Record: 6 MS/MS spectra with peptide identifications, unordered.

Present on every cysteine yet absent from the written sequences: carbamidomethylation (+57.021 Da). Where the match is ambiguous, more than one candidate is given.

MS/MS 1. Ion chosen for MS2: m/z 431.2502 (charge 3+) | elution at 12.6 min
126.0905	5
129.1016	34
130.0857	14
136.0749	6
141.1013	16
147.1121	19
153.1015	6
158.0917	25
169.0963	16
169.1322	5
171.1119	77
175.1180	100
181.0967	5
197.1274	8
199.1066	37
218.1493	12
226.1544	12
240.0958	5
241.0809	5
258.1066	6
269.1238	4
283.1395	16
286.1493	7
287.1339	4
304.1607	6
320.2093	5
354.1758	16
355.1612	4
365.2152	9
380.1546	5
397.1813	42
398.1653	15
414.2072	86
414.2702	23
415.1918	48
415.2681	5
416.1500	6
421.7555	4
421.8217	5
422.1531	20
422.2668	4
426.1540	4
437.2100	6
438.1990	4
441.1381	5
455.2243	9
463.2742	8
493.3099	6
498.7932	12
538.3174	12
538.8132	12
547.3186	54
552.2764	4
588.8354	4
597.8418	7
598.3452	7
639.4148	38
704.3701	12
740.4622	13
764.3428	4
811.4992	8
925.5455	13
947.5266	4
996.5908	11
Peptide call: PTPANATPKPVAK - 99%
Fragment matches:
ion	m/z
y1-H2O	129.1016
y1-NH3	130.0857
y1	147.1121
a2	171.1119
b2-H2O	181.0967
b2	199.1066
y2	218.1493
internal NAT-H2O	269.1238
internal PAN	283.1395
internal NAT	287.1339
y6^2+	320.2093
internal PANA	354.1758
y11^3+	365.2152
y4	414.2702
internal PANAT	455.2243
y9^2+	463.2742
internal PKPVA	493.3099
y10^2+	498.7932
y11-H2O^2+	538.3174
y11^2+	547.3186
b6	552.2764
y12-H2O^2+	588.8354
y12^2+	597.8418
y12^2+ 13C	598.3452
y6	639.4148
y7	740.4622
y8	811.4992
y9	925.5455

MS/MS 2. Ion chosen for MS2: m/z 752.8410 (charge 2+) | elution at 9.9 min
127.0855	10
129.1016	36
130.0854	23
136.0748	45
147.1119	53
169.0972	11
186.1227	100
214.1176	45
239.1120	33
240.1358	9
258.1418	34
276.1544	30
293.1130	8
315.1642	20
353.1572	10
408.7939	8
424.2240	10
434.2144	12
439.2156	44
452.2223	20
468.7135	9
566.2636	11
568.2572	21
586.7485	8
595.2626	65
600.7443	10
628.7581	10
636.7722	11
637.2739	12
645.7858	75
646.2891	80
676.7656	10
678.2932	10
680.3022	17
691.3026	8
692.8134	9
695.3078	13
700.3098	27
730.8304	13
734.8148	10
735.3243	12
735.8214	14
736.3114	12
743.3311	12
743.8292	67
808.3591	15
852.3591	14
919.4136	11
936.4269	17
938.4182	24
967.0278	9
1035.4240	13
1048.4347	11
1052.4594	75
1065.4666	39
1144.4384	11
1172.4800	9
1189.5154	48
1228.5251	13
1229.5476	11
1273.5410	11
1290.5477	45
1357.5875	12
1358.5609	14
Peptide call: NVTHNNQQEYEK at M+1 - 90%
Fragment matches:
ion	m/z
y1-H2O	129.1016
y1-NH3	130.0854
Imm-Y	136.0748
y1	147.1119
a2	186.1227
b2	214.1176
internal TH	239.1120
y2-H2O	258.1418
y2	276.1544
internal EY	293.1130
b3	315.1642
internal THN	353.1572
b4-H2O	434.2144
y3	439.2156
b4	452.2223
b8^2+	468.7135
b5	566.2636
y4	568.2572
y9-NH3^2+	586.7485
y9^2+	595.2626
y10-H2O^2+	636.7722
y10-NH3^2+	637.2739
y10^2+	645.7858
y10^2+ 13C	646.2891
b6	680.3022
parent-H2O^2+	743.3311
parent-NH3^2+	743.8292
b7	808.3591
b8	936.4269
y7	938.4182
y8-NH3	1035.4240
b9-NH3	1048.4347
y8	1052.4594
b9	1065.4666
y9-NH3	1172.4800
y9	1189.5154
b10	1228.5251
y10-NH3	1273.5410

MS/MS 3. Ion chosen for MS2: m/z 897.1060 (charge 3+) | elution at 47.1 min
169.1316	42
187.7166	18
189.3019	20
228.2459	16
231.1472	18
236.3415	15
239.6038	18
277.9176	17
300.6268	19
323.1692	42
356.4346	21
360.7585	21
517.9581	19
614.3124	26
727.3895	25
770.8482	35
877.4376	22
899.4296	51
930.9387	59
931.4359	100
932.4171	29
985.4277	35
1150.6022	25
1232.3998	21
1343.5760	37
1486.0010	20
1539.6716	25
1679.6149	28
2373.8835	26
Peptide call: LDGTQVITPPQPVN(+0.98)GWSNNTFQM(+15.99)K - 85%
Fragment matches:
ion	m/z
internal PPQ	323.1692
b6	614.3124
b7	727.3895
y16-CH4SO^2+	899.4296
y16^2+	931.4359
y8	985.4277
b11	1150.6022
y11	1343.5760
y13	1539.6716

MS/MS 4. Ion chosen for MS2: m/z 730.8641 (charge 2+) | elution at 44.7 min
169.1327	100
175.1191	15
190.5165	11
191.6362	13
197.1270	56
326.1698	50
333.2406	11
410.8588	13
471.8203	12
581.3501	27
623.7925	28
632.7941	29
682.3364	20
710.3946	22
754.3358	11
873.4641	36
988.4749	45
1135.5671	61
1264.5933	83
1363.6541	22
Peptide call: PVEFDYEHGLVR - 99%
Fragment matches:
ion	m/z
a2	169.1327
y1	175.1191
b2	197.1270
b3	326.1698
y5	581.3501
y10-H2O^2+	623.7925
y10^2+	632.7941
y11^2+	682.3364
y6	710.3946
y7	873.4641
y8	988.4749
y9	1135.5671
y10	1264.5933
y11	1363.6541

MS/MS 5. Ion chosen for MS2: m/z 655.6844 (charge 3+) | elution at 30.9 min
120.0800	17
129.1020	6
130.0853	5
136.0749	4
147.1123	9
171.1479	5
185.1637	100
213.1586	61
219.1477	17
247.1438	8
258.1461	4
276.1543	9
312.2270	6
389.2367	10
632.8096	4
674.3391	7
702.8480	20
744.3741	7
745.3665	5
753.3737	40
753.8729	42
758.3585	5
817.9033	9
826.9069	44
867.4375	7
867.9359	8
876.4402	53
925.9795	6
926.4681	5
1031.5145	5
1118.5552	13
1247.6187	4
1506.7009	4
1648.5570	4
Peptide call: LVVFTGTQSQKQEELEK at M+1 - 99%
Fragment matches:
ion	m/z
Imm-F	120.0800
y1-H2O	129.1020
y1-NH3	130.0853
y1	147.1123
a2	185.1637
b2	213.1586
internal VF-CO	219.1477
internal VF	247.1438
y2-H2O	258.1461
y2	276.1543
b3	312.2270
y3	389.2367
y11^2+	674.3391
y12^2+	702.8480
y13-H2O^2+	744.3741
y13^2+	753.3737
y13^2+ 13C	753.8729
y6-NH3	758.3585
y14-H2O^2+	817.9033
y14^2+	826.9069
y15-H2O^2+	867.4375
y15-NH3^2+	867.9359
y15^2+	876.4402
y16^2+	925.9795
y9	1118.5552

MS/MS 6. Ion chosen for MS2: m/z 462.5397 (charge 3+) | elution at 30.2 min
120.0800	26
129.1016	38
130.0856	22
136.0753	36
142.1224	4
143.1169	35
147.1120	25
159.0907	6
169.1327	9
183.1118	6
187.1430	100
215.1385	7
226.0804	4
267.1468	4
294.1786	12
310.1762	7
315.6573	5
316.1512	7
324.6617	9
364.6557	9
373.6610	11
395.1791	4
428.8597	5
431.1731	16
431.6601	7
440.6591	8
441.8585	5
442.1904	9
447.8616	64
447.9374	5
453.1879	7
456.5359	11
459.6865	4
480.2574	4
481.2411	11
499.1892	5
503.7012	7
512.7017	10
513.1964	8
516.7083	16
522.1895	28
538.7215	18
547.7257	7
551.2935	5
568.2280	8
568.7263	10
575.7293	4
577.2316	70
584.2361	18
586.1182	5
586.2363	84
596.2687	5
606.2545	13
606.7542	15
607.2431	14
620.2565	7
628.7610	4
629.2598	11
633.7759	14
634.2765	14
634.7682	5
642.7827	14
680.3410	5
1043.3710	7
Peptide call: TIFFKDDGNYK and a calcium ion in place of two protons (+37.947 Da), position not fixed by the fragments - 90%
Fragment matches:
ion	m/z
Imm-F	120.0800
y1-H2O	129.1016
y1-NH3	130.0856
Imm-Y	136.0753
y1	147.1120
a2	187.1430
b2	215.1385
y2	310.1762
y10^3+	428.8597
b7^2+	453.1879
parent-H2O^3+	456.5359
y4	481.2411
y8-H2O^2+	503.7012
y8^2+	512.7017
b9^2+	538.7215
y9-H2O^2+	577.2316
y9^2+	586.2363
y5	596.2687
b10^2+	620.2565
y10-H2O^2+	633.7759
y10-NH3^2+	634.2765
y10^2+	642.7827

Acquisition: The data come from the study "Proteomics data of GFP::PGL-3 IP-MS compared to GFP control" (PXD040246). Sample species: Caenorhabditis elegans. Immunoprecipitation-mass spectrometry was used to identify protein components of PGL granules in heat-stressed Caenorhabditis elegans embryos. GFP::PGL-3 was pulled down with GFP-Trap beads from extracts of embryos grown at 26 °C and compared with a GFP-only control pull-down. The sample: material: embryos; treatment: heat stress (26 °C); extract: GFP-Trap immunoprecipitation. Protein cleavage by trypsin. Spectra were recorded on Orbitrap Exploris 480 using HCD fragmentation.